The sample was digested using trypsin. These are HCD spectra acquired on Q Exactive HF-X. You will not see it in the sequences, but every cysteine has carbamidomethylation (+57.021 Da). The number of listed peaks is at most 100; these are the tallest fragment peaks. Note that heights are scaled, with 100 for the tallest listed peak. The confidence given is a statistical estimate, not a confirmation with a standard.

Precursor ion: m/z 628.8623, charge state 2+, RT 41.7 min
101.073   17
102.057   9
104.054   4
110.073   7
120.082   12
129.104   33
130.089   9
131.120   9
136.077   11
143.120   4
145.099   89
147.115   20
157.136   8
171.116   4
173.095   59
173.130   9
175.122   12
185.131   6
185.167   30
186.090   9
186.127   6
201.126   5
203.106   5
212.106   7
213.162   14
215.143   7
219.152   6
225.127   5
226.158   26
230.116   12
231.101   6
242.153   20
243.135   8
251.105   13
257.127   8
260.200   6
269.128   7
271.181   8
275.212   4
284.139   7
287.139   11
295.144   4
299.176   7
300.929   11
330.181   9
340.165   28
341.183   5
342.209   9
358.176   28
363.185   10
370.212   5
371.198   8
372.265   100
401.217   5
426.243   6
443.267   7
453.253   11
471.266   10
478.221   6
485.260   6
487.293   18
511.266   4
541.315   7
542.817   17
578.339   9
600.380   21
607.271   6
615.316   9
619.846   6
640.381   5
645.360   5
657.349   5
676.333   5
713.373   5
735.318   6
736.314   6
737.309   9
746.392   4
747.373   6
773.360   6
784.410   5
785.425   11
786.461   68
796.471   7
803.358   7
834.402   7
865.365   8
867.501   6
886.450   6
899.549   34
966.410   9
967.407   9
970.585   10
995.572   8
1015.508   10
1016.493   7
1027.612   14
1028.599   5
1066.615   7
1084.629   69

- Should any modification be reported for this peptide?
  No.

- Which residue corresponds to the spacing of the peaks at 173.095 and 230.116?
  The gap comes to 57.021. The residue that fits is glycine (G), residue mass 57.021.

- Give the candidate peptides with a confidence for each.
  #1 TAGGAIWLDPKK - 0.99

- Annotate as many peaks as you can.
  y1-H2O+ 129.104
y1-NH3+ 130.089
a2+ 145.099
y1+ 147.115
AI-CO internal 157.136
b2+ 173.095
AI internal 185.131
AGG internal 186.090
b3-H2O+ 212.106
PK internal 226.158
b3+ 230.116
GAI internal 242.153
AGGA internal 257.127
b4-H2O+ 269.128
y2+ 275.212
b4+ 287.139
GGAI internal 299.176
a5+ 330.181
b5-H2O+ 340.165
b5+ 358.176
y3+ 372.265
a6+ 443.267
b6-H2O+ 453.253
b6+ 471.266
y4+ 487.293
y10++ 542.817
y11++ 578.339
y5+ 600.380
b7+ 657.349
y6+ 786.461
y7+ 899.549
y8+ 970.585
y9+ 1027.612
y10-H2O+ 1066.615
y10+ 1084.629

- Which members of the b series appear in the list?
  b2, b3, b4, b5, b6 and b7.

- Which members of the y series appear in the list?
  y1, y2, y3, y4, y5, y6, y7, y8, y9, y10 and y11.

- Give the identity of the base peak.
  Ion: y3+. m/z: 372.265. Corresponds to the last 3 residues (PKK), charge 1+.